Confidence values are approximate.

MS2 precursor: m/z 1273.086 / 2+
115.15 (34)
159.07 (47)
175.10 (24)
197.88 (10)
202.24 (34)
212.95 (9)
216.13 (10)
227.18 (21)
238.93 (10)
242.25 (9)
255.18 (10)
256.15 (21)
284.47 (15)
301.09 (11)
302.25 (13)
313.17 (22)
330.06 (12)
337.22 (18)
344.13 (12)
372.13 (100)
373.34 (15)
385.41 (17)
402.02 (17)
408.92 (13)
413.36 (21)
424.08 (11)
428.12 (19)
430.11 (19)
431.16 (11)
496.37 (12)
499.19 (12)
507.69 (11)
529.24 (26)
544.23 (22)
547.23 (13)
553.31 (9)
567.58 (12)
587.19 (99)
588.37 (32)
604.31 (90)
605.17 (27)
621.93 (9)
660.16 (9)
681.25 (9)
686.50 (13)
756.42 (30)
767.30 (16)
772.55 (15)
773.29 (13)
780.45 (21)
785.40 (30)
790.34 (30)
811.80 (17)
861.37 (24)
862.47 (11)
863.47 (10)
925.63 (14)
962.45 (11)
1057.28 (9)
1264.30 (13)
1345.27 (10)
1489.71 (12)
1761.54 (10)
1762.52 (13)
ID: GASRPWEGTDEPGSAWAWPGFQR
Estimated probability: 90%
Calculated mass: 2544.1571 Da | Matched intensity: 45% | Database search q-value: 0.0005 | Observed mass: 2544.157 Da | Residues whose order the peaks leave open: G1-S3, P5-D10, E11-W16, P19-Q22
Marked peaks:
- immonium W, 159.07
- y1, 175.10
- b3, 216.13
- a4, 344.13
- b4, 372.13
- y5-NH3, 587.19
- y5-NH3 isotope, 588.37
- y5, 604.31
- y5 isotope, 605.17
- a7, 756.42
- b7-NH3, 767.30
- y6-NH3, 773.29
- y6, 790.34
- y7, 861.37
- y7 isotope, 862.47
- b10, 1057.28
- precursor-H2O 2+, 1264.30

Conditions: Spectral libraries for DIA and PRM assays of viral proteins were also generated. For digestion, trypsin was used. Data acquired on Orbitrap Fusion Lumos. MS2 resolution: low (0.5 m/z tolerance).